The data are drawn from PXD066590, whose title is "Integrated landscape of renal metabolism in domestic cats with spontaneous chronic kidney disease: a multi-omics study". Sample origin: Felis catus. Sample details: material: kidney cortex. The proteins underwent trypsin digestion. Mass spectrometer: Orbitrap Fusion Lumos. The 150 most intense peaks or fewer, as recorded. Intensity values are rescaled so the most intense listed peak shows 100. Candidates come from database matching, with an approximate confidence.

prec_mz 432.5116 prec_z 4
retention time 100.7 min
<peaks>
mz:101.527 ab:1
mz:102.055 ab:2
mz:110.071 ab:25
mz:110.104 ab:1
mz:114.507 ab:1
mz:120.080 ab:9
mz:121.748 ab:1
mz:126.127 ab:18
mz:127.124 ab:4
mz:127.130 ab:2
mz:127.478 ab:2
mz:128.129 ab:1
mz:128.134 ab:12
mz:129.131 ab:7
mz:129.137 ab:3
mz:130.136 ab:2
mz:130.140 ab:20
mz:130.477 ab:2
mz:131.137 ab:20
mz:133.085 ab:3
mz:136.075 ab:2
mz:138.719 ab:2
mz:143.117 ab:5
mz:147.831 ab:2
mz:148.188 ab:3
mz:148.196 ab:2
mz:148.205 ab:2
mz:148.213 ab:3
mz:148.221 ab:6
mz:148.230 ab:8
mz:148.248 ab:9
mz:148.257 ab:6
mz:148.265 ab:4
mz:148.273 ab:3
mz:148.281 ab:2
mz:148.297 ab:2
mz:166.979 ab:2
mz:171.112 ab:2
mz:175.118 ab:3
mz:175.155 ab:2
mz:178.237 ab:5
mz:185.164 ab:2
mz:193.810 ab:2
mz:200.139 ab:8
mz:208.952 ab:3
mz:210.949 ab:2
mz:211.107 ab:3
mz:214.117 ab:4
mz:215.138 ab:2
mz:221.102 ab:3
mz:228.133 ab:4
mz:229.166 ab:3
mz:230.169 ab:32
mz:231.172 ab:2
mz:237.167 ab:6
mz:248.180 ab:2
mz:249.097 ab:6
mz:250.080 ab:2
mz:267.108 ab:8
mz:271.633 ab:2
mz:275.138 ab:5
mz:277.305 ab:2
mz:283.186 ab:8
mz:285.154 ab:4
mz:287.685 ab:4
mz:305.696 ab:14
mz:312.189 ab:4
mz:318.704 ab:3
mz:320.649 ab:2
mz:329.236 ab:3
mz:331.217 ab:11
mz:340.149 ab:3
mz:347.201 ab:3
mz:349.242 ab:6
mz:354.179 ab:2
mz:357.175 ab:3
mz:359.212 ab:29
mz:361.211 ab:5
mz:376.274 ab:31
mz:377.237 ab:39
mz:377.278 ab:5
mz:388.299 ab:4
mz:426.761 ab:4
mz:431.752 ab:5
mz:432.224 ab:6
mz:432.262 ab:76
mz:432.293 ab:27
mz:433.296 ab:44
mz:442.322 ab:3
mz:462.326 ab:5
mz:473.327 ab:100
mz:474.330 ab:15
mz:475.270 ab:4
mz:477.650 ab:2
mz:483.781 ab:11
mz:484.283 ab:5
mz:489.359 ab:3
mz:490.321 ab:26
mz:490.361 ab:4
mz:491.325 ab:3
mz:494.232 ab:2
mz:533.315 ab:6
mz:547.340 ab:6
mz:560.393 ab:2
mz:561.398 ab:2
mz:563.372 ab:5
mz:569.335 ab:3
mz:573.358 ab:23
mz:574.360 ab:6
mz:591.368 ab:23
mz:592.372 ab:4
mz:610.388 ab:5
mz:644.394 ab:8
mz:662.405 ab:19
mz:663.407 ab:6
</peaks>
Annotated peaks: 102.055 [imm E]; 110.071 [imm H]; 120.080 [imm F]; 126.127 [reporter ion]; 127.124 [reporter ion]; 127.130 [reporter ion]; 128.129 [reporter ion]; 128.134 [reporter ion]; 129.131 [reporter ion]; 129.137 [reporter ion]; 130.136 [reporter ion]; 130.140 [reporter ion]; 131.137 [reporter ion]; 143.117 [internal-AV-CO]; 171.112 [internal-AV]; 200.139 [internal-NL-CO]; 214.117 [internal-VN]; 215.138 [internal-LT]; 228.133 [internal-NL]; 230.169 [intact tag]; 231.172 [intact tag iso1]; 237.167 [y2++]; 249.097 [internal-EH-H2O]; 267.108 [internal-EH]; 285.154 [internal-AVN]; 305.696 [y3++]; 349.242 [a1]; 357.175 [internal-NLE]; 361.211 [y4-H2O++]; 376.274 [y1]; 377.237 [b1]; 377.278 [y1 iso1]; 426.761 [y5++]; 462.326 [a2]; 473.327 [y2]; 474.330 [y2 iso1]; 475.270 [y6-NH3++]; 483.781 [y6++]; 484.283 [y6++ iso1]; 490.321 [b2]; 491.325 [b2 iso1]; 494.232 [internal-NLEH]; 533.315 [y7++]; 563.372 [a3]; 573.358 [b3-H2O]; 574.360 [b3-H2O iso1]; 591.368 [b3]; 592.372 [y3-H2O]; 610.388 [y3]; 644.394 [b4-H2O]; 662.405 [b4]; 663.407 [b4 iso1]
Candidates: {"[+229.1629]-FLTAVNLEHPK[+229.1629]": "99%"}
PTMs: a TMT 6/10/11-plex tag on the N-terminus and a TMT 6/10/11-plex tag on K11; Monoisotopic mass: 1726.0183 Da; Error: -0.6 ppm; Bond coverage: 9 of 10; Protein: DSBA-like thioredoxin domain-containing protein (GSTK1, A0ABI7Y9V5); Location: 102-112; Species: Felis catus; Measured neutral mass: 1726.017 Da; Stretches of unproven order: L7-E8